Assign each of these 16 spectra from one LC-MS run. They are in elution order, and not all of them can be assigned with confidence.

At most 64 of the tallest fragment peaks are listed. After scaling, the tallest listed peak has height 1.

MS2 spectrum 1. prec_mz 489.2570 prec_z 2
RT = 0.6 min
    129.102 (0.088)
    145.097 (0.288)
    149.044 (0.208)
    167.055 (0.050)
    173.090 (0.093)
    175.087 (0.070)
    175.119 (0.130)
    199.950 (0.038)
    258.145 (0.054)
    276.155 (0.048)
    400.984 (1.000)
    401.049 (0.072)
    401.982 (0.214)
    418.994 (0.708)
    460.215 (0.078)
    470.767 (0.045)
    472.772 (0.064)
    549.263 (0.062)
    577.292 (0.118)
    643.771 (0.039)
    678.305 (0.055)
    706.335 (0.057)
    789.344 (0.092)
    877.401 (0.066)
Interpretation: KDYGIEPR, probability 70%; or none of these, probability 30%
Assigned peaks:
175.119  y1
577.292  b5
706.335  b6

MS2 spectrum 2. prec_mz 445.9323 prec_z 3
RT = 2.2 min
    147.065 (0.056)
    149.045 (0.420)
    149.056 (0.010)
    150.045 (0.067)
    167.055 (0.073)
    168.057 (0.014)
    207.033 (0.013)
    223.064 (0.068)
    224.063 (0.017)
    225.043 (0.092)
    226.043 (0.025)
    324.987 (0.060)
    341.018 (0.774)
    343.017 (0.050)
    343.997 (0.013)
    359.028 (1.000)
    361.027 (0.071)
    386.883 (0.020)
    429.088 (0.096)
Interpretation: none found

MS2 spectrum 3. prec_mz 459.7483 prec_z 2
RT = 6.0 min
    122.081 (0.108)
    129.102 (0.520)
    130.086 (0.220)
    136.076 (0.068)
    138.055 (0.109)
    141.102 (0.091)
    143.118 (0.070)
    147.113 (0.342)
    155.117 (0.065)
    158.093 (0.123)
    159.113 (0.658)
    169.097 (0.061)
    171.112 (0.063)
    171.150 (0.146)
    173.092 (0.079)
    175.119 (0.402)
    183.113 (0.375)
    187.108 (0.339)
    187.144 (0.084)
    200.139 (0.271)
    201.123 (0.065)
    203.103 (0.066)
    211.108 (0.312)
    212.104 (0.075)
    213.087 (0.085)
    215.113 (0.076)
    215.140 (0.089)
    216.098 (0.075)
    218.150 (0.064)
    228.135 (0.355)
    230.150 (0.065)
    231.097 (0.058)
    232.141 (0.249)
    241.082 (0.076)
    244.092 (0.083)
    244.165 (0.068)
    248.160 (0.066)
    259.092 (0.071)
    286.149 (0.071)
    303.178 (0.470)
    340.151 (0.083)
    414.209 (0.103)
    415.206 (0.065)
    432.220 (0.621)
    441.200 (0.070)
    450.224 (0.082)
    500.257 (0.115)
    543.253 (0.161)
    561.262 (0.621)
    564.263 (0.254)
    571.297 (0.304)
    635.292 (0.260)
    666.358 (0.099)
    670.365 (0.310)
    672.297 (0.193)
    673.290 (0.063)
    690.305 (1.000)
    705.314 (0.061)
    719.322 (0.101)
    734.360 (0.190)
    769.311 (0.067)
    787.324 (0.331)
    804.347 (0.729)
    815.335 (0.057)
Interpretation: no peptide assigned
A peptide near this m/z would explain some peaks: LNEEEAGR (2+, m/z 459.22): y1 175.119, b2 228.135, y2 232.141, y3 303.178, y4 432.220, y5 561.262, y6 690.305, y7 804.347

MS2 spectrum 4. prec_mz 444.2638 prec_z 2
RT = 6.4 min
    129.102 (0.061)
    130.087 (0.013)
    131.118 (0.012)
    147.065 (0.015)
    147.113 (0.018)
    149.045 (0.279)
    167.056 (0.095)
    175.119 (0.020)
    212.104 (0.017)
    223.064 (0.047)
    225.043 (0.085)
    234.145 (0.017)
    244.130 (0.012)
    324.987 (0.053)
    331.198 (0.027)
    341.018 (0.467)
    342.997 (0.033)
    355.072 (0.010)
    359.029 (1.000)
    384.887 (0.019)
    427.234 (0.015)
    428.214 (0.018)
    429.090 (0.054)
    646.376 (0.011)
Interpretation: LQELKEK, probability 45%; or none of these, probability 55%
Assigned peaks:
147.113  y1
646.376  y5
129.102  y1-H2O
130.087  y1-NH3

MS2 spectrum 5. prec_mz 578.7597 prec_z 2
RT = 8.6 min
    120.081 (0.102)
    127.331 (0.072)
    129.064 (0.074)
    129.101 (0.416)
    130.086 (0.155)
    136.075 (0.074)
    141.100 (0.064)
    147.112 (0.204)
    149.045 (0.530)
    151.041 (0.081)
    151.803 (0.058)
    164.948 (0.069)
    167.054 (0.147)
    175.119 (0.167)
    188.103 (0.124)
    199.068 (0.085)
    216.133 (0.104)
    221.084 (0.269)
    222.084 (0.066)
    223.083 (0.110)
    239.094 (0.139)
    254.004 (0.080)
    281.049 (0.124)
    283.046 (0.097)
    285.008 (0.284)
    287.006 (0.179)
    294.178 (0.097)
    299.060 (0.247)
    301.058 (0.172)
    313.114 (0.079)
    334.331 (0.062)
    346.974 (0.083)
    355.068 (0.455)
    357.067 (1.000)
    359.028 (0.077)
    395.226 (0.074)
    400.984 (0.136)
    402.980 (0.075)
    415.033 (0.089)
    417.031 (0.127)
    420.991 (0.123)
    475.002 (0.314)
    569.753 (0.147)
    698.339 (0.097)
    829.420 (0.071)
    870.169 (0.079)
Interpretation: QSNESSETFK, probability 85%; or none of these, probability 15%
Modified residues: none; Order not shown by the fragments: Q1-E4, S5-E7
Assigned peaks:
147.112  y1
294.178  y2
395.226  y3
698.339  y6
129.101  y1-H2O
130.086  y1-NH3
199.068  b2-NH3
313.114  b3-NH3
188.103  a2
569.753  prec-H2O++
120.081  imm. F

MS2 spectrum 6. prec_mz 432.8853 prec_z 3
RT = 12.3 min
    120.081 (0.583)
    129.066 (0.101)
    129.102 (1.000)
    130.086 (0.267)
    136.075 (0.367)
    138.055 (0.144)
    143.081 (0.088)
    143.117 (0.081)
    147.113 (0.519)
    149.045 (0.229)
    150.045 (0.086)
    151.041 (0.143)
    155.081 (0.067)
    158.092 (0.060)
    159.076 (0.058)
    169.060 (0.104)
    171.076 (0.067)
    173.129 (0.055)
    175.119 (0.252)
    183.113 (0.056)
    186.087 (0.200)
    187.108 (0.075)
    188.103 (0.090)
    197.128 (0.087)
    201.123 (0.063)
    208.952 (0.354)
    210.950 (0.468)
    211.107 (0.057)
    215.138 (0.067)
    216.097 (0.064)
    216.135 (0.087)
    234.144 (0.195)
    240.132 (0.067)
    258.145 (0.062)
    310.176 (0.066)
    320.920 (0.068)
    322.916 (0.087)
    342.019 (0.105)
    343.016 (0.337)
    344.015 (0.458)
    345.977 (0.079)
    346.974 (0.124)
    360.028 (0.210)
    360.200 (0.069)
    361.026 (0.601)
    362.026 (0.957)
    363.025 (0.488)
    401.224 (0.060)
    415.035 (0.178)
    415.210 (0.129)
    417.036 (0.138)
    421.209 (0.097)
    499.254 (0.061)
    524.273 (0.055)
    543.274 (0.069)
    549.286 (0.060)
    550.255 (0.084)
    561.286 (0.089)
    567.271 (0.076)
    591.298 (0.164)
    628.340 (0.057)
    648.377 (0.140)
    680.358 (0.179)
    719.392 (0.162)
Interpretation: not identified

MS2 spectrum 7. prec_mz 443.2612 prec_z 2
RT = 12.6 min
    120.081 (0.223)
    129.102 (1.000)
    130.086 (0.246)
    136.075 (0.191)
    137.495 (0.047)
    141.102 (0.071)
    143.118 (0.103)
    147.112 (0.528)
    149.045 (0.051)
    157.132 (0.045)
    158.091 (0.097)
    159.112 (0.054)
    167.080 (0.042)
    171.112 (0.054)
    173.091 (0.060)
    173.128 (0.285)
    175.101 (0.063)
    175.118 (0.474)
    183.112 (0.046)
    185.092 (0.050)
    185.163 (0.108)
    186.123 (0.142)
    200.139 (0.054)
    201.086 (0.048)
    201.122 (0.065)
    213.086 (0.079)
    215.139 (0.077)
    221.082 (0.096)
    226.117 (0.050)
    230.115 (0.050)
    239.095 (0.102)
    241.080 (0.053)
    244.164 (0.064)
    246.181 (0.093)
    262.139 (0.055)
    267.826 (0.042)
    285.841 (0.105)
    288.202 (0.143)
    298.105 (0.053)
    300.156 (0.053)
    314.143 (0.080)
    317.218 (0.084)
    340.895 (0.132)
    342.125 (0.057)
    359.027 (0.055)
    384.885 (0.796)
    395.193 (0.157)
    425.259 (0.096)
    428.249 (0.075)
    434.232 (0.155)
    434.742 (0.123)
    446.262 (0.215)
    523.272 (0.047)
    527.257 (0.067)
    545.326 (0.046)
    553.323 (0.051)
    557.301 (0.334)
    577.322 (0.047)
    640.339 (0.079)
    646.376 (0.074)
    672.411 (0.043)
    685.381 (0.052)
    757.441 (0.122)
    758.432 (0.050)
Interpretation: no peptide assigned

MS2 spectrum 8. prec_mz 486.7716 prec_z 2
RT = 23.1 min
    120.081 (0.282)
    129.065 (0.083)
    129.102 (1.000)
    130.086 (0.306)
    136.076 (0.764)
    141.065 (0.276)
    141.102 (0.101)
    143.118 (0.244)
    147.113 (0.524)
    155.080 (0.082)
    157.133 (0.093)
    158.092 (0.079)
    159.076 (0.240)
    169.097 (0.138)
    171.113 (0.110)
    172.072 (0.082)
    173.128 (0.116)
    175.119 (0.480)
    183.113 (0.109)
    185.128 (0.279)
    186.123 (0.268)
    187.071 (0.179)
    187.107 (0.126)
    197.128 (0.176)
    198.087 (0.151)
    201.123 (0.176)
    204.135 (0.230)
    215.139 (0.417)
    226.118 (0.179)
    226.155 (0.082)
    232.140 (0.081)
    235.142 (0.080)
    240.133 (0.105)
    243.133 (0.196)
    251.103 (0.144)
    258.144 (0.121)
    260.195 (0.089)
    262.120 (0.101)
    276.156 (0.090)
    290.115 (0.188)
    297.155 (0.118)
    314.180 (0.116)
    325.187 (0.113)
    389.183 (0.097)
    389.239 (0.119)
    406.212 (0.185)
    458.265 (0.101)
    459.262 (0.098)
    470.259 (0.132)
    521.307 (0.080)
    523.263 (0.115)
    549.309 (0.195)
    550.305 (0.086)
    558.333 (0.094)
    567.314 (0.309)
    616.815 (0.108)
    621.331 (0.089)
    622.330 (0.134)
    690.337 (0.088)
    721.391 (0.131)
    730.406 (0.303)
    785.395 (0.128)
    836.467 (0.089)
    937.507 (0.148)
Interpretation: IEAGNVIEK, probability 35%; or LEQNVLEK, probability 20%; or none of these, probability 45%
Assigned peaks, taking the likeliest candidate:
147.113  y1
276.156  y2
389.239  y3
730.406  y7
243.133  b2
129.102  y1-H2O
130.086  y1-NH3
258.144  y2-H2O
215.139  a2

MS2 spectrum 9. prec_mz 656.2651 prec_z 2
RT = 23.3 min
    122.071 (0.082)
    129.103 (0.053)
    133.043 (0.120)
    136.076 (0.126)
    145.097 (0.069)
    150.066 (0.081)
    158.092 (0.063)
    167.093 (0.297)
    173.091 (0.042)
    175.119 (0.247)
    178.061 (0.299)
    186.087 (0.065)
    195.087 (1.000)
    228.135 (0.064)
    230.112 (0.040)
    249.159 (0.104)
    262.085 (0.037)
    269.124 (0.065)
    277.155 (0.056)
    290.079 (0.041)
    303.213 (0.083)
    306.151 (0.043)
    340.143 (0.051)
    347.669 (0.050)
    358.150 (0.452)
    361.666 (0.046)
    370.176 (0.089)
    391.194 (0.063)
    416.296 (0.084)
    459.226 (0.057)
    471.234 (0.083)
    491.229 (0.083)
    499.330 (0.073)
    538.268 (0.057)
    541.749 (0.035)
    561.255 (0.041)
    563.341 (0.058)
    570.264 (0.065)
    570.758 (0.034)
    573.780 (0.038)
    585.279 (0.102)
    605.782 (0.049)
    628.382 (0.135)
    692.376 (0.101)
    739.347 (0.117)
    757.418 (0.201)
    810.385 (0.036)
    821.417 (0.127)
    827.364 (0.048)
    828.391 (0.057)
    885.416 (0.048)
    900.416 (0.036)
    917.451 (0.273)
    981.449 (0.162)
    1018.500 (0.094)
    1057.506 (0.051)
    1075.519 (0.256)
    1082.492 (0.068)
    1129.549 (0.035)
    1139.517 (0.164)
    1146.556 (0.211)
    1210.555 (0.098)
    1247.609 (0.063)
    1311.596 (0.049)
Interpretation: unknown

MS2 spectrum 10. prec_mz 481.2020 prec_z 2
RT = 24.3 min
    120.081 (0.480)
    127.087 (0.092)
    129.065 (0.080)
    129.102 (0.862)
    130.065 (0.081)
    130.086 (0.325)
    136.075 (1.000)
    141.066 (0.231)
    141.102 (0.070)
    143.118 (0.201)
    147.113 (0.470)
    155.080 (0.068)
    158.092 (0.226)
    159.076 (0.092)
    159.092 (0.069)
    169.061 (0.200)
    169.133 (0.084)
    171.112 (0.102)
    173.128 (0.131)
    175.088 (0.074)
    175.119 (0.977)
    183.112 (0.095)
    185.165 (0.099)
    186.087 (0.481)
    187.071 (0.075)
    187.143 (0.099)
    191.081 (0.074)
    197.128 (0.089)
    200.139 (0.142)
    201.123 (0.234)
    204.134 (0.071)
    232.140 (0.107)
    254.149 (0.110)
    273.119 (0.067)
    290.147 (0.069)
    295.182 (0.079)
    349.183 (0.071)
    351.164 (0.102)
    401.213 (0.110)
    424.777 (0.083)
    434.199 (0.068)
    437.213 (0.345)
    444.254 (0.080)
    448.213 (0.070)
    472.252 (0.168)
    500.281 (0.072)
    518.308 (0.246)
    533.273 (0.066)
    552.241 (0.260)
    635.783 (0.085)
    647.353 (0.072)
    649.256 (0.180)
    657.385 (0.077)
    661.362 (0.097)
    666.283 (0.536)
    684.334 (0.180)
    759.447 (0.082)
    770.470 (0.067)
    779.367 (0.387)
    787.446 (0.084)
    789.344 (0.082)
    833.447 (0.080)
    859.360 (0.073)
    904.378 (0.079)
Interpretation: no reliable match

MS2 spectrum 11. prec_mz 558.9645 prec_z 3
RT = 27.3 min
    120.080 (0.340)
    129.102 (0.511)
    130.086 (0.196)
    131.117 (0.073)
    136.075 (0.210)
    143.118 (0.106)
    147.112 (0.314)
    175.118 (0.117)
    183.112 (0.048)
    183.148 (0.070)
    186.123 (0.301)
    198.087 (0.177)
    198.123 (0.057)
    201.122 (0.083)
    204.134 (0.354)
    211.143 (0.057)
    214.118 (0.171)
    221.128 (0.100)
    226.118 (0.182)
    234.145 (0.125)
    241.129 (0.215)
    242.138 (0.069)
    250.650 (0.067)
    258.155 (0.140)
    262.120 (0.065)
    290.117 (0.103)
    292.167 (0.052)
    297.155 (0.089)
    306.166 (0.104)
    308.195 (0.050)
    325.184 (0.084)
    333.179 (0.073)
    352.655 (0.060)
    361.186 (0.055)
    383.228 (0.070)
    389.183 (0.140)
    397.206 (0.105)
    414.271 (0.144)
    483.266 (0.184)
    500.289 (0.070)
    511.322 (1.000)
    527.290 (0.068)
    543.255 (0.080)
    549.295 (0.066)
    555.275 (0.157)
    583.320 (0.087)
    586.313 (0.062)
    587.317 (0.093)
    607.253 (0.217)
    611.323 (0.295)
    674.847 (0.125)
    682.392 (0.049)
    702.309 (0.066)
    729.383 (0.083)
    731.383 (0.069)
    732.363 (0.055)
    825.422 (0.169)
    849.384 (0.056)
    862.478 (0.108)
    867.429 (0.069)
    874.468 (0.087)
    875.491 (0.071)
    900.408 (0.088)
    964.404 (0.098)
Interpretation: NVLPSSTNPTRPYTK, probability 85%; or none of these, probability 15%
Modified residues: none; Order not shown by the fragments: N1-V2, P4-N8, P9-T14
Assigned peaks:
147.112  y1
862.478  y7
674.847  y12++
731.383  y13++
214.118  b2
129.102  y1-H2O
130.086  y1-NH3
186.123  a2
136.075  imm. Y

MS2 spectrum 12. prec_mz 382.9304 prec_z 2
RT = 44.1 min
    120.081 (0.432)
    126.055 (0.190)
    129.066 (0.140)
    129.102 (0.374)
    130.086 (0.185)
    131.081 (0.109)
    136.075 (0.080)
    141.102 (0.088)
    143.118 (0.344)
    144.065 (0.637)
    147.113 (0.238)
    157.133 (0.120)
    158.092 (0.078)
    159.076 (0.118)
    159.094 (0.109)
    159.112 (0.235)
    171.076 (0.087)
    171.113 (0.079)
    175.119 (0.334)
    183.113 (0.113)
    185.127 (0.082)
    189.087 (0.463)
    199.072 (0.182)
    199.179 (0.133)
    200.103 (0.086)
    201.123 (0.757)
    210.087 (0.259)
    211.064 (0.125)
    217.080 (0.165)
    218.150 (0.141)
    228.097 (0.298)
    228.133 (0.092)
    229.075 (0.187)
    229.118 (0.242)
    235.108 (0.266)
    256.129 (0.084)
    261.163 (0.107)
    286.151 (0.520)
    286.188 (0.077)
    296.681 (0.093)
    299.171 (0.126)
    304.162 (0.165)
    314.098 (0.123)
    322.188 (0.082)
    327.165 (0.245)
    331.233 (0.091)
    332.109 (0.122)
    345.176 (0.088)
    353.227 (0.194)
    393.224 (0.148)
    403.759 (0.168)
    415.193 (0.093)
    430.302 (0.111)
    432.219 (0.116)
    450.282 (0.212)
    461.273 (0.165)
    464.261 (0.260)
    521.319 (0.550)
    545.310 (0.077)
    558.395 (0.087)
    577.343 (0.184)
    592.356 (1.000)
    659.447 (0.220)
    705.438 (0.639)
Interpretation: no reliable match

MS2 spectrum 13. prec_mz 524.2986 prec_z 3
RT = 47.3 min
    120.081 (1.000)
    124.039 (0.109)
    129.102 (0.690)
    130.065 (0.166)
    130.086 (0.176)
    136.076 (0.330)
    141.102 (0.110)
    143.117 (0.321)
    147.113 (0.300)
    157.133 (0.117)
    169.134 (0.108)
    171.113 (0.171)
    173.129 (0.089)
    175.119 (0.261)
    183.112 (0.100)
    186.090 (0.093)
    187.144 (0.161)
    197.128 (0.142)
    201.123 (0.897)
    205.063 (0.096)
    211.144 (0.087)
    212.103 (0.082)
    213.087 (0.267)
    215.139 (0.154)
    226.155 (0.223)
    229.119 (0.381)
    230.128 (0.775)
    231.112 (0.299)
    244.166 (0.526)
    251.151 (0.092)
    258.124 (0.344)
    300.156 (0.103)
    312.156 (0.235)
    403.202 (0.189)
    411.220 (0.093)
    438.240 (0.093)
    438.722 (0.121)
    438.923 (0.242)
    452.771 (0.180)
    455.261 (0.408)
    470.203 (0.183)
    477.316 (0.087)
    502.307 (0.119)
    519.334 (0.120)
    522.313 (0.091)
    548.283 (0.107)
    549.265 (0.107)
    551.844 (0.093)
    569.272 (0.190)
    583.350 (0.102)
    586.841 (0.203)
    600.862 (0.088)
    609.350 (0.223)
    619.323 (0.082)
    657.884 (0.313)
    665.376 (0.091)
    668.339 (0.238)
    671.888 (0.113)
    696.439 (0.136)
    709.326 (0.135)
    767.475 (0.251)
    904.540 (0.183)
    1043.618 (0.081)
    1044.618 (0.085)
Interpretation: DIAVNPTM(+15.99)LLNLLK, probability 30%; or SLDVSSNNLVGKLPK, probability 15%; or none of these, probability 55%
Assigned peaks, taking the likeliest candidate:
147.113  y1
187.144  y3++
244.166  y4++
586.841  y10++
671.888  y12++
229.119  b2
300.156  b3
129.102  y1-H2O
130.086  y1-NH3
201.123  a2

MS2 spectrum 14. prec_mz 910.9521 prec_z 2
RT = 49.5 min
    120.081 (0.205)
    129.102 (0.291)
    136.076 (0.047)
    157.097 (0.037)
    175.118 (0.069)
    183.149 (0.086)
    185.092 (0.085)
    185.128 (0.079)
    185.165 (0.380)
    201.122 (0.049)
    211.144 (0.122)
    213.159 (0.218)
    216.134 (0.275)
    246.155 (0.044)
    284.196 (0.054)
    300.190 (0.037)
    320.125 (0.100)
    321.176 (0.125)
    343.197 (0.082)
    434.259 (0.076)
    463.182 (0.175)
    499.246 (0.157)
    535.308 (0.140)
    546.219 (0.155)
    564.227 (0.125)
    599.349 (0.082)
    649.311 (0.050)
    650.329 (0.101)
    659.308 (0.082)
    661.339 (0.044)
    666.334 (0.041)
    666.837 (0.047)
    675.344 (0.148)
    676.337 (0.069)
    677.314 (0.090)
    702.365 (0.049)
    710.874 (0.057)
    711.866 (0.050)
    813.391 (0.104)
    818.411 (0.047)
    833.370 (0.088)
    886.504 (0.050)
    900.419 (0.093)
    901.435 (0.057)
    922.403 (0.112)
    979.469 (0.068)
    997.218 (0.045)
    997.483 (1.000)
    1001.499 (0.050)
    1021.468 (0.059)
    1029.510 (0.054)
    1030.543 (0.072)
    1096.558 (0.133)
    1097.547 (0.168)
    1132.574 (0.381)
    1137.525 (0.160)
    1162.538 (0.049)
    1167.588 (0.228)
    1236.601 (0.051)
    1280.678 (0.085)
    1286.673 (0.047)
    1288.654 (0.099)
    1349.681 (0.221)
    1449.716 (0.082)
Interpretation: unknown
A peptide near this m/z would explain some peaks: VISKPLTM(+15.99)GSFGDVLAVPSYDTISSK (3+, m/z 910.14): b2 213.159, b3 300.190, y3 321.176, y4 434.259, y5 535.308, b8 886.504, y9 997.483, y10 1096.558, y11 1167.588, y12 1280.678, b13 1349.681

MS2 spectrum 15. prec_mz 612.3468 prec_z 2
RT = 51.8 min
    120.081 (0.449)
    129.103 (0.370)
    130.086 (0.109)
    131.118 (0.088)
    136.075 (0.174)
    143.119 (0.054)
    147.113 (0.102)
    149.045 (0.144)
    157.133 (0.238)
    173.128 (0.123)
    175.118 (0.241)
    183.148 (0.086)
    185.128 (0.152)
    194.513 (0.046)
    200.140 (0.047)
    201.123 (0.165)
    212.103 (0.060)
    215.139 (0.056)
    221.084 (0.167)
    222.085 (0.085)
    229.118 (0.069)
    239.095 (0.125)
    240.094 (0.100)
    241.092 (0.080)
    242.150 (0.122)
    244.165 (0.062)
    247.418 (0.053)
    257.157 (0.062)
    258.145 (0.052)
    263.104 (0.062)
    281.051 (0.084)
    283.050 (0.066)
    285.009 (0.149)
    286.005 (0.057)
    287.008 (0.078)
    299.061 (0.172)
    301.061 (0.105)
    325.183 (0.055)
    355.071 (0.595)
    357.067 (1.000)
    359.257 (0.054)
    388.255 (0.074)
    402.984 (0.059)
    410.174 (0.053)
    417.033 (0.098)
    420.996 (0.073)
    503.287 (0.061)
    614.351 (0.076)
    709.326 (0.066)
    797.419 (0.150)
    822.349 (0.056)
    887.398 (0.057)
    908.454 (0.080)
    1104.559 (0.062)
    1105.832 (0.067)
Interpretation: no reliable match

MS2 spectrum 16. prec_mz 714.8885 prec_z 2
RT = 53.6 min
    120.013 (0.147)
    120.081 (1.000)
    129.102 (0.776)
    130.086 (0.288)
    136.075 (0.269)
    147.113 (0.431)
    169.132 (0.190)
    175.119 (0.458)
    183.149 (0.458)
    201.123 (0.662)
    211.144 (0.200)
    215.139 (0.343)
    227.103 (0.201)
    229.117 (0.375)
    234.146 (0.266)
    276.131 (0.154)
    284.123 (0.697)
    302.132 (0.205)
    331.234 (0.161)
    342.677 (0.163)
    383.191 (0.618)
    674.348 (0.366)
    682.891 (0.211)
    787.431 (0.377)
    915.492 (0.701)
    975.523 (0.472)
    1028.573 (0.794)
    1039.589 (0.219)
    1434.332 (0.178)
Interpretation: not identified

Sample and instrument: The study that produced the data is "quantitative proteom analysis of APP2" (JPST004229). Sample from Arabidopsis thaliana. The study examines how Rubisco large subunit (RbcL) in Arabidopsis is processed at its N-terminus by chloroplast aminopeptidases (MetAP1C, AMPP2) and the acetyltransferase GNAT7. It asks how disrupting this pathway affects Rubisco assembly, stimulation and stability. This dataset is a quantitative proteome analysis related to AMPP2. Protease used: trypsin. The mass spectrometer used was Orbitrap Exploris 480, with HCD as the fragmentation method.